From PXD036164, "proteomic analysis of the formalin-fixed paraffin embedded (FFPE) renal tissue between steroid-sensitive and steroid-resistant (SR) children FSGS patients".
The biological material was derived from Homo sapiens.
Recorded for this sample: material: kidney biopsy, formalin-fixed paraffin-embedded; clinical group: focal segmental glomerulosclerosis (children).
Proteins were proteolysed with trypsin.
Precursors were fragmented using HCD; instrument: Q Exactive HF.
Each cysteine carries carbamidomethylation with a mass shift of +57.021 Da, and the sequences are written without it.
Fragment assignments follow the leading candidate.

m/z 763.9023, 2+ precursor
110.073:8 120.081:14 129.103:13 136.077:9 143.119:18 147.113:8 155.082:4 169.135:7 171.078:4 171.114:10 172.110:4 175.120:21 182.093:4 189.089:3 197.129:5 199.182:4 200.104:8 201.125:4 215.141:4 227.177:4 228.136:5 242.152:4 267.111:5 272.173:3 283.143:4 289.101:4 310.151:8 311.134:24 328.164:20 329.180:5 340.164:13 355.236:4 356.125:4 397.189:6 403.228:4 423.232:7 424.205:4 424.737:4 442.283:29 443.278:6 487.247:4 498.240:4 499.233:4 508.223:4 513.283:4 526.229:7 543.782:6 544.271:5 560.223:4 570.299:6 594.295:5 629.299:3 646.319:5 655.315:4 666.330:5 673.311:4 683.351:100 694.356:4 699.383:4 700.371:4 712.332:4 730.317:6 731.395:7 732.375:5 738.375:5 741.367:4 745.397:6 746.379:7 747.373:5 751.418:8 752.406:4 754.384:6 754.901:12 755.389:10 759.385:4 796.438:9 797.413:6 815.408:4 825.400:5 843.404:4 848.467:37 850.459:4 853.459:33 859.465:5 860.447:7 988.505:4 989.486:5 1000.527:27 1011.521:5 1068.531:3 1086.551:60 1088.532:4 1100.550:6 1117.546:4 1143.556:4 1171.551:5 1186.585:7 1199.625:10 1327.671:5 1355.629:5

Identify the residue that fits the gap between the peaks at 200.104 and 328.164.
Gap 128.060: glutamine (Q), residue mass 128.059.

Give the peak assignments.
175.120	y1 +R
403.228	y3 +VE
646.319	y5 +QD
759.385	y6 +I
860.447	y7 +T
989.486	y8 +E
1086.551	y9 +P
543.782	y9^2
1199.625	y10 +L
1327.671	y11 +Q
200.104	b2 +QA
328.164	b3 +Q
629.299	y5-NH3
1068.531	y9-H2O
182.093	b2-H2O
310.151	b3-H2O
311.134	b3-NH3
423.232	b4-H2O
172.110	a2
754.901	precursor-H2O^2
755.389	precursor-NH3^2

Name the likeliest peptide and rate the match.
QAQLPETIQDVER [high, 99%]

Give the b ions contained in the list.
b2 and b3.